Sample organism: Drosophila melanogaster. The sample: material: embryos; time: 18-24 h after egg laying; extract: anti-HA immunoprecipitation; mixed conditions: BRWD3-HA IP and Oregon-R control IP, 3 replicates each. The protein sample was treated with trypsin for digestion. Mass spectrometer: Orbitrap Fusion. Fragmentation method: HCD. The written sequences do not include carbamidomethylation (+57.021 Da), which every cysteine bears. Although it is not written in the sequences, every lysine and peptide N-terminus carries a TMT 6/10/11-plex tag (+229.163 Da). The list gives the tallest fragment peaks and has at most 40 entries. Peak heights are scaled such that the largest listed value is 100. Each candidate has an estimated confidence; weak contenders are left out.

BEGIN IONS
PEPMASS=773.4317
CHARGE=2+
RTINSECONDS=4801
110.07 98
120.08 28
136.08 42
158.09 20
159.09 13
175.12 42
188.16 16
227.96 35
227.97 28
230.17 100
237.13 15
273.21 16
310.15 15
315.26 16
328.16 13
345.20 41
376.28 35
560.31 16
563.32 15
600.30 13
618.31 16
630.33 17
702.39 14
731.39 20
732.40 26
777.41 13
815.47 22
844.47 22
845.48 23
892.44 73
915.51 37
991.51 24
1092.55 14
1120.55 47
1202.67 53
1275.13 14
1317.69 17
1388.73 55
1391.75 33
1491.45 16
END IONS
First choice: DWSLLALQNTR
Certainty: almost certain
Runners-up: n/a
Molecular formula: C66[13C]4H113N18[15N]O20; Calculated monoisotopic mass: 1544.8514 Da; Precursor mass error: -1.6 ppm; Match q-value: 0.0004; Residues whose order the peaks leave open: W2-S3, L7-T10
Peak identities: 175.12 [y1] | 702.39 [y6] | 815.47 [y7] | 345.20 [b1] | 618.31 [b3] | 731.39 [b4] | 844.47 [b5] | 915.51 [b6] | 158.09 [y1-NH3] | 600.30 [b3-H2O] | 159.09 [W immonium] | 230.17 [tag ion] | 845.48 [b5 isotope]